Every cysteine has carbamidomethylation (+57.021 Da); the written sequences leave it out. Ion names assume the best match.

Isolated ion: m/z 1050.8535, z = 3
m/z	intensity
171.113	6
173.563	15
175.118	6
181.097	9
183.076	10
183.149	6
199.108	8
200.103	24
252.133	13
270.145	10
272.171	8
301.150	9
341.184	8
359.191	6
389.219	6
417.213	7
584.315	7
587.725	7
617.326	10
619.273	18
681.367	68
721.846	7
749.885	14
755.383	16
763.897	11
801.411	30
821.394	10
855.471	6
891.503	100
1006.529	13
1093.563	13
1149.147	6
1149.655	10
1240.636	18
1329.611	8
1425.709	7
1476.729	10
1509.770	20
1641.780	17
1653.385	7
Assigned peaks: 175.12 y1+ +R | 272.17 y2+ +P | 584.32 y6+ | 681.37 y7+ +P | 341.18 y7++ | 891.50 y9+ +PL | 1006.53 y10+ +D | 1093.56 y11+ +S | 1240.64 y12+ +F | 1509.77 y15+ +PTA | 755.38 y15++ | 1425.71 y28++ | 200.10 b2+ +AQ | 301.15 b3+ +T | 1641.78 b16+ | 821.39 b16++ | 389.22 y8-NH3++ | 183.08 b2-NH3+ | 171.11 int. PT-CO | 181.10 int. PT-H2O | 199.11 int. PT | 252.13 int. PGP | 270.15 int. PTA | 417.21 int. PTAF | 619.27 int. PTAFSD
Candidate: AQTSADDVVNRADANIPTAFSDPLPGPSAPR
Est. probability: 90%
PTMs: none
Molecular formula: C134H212N40O48
Calculated mass: 3149.5378 Da
Error: +0.3 ppm
Share of listed intensity explained: 74%
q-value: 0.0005
Measured neutral mass: 3149.539 Da
Residues whose order the peaks leave open: A1-Q2, S4-I16, P17-A19, P23-L24, G26-A29

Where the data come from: The digest was prepared with trypsin. The measurements were made on Orbitrap Fusion.